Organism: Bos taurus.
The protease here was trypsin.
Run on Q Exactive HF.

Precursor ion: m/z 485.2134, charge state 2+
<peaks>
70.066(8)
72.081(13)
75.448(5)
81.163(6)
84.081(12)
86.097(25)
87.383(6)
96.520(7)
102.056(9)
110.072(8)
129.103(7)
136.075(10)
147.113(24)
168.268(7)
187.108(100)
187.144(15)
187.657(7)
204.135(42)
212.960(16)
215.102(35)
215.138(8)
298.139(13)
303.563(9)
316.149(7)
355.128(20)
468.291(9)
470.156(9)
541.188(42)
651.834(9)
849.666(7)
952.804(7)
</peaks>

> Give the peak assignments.
72.08 imm(V); 84.08 imm(K-NH3); 86.10 imm(L/I); 129.10 y1-H2O; 147.11 y1; 187.11 a2; 187.14 int(TI-CO); 204.14 y2; 215.10 b2; 215.14 int(TI); 298.14 b3-H2O; 316.15 b3; 355.13 y3; 470.16 y4; 541.19 y5

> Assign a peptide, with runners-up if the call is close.
1. DVTIADC(triox)GK (prob. 90%)

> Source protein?
Peptidyl-prolyl cis-trans isomerase B (PPIB, P80311), residues 196 to 204 (other genes whose proteins hold it: 1).

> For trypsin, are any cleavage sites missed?
No site was missed.

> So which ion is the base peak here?
Peak at m/z 187.108, assigned a2: the first 2 residues (DV), charge 1+, minus CO.